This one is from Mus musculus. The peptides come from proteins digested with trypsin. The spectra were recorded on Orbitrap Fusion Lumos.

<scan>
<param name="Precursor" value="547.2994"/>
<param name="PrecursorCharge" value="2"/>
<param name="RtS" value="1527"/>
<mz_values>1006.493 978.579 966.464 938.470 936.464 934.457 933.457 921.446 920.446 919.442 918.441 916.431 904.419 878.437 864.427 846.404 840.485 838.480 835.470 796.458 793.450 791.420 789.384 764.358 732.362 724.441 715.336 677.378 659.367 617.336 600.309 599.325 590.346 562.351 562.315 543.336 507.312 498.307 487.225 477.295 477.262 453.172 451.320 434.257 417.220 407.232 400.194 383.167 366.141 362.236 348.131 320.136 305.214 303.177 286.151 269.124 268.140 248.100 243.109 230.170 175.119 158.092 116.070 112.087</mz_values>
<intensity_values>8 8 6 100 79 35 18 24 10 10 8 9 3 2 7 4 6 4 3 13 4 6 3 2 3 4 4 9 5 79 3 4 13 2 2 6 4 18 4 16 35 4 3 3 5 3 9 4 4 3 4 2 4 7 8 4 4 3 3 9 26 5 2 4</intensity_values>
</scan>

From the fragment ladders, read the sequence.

The 2+ precursor at m/z 547.2994 corresponds to a neutral mass of 1092.584 Da.

y series, read from the C-terminus, beginning at water plus a proton (19.018):
y1 175.119: +156.101 = R
y2 303.177: +128.058 = Q
y3 417.220: +114.043 = N
y5 617.336: +200.116 = a gap, perhaps L/I + S, or T + V
y6 732.362: +115.026 = D
MH+ minus the last y ion: 361.23 = G with the terminal +304.21

Reading from the N-terminal end, the b series starts at a proton (1.007):
b1 362.236: +361.229 = G with the terminal +304.21
b2 477.262: +115.026 = D
b3 590.346: +113.084 = L/I
b4 677.378: +87.032 = S
b5 791.420: +114.042 = N
From the end of the b ladder to the whole peptide (MH+, less water): 284.16 = a gap, perhaps Q + R

Matched peptide: (tmtpro)-GDISNQR. Calculated mass: 1092.585 Da. These steps cannot tell L from I.

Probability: 99%
What each peak is: 112.087: Imm-R-NH3 | 158.092: y1-NH3 | 175.119: y1 | 286.151: y2-NH3 | 303.177: y2 | 305.214: tag ion | 362.236: b1 | 400.194: y3-NH3 | 417.220: y3 | 477.262: b2 | 487.225: y4-NH3 | 562.351: a3 | 590.346: b3 | 599.325: y5-H2O | 600.309: y5-NH3 | 617.336: y5 | 659.367: b4-H2O | 677.378: b4 | 715.336: y6-NH3 | 732.362: y6 | 791.420: b5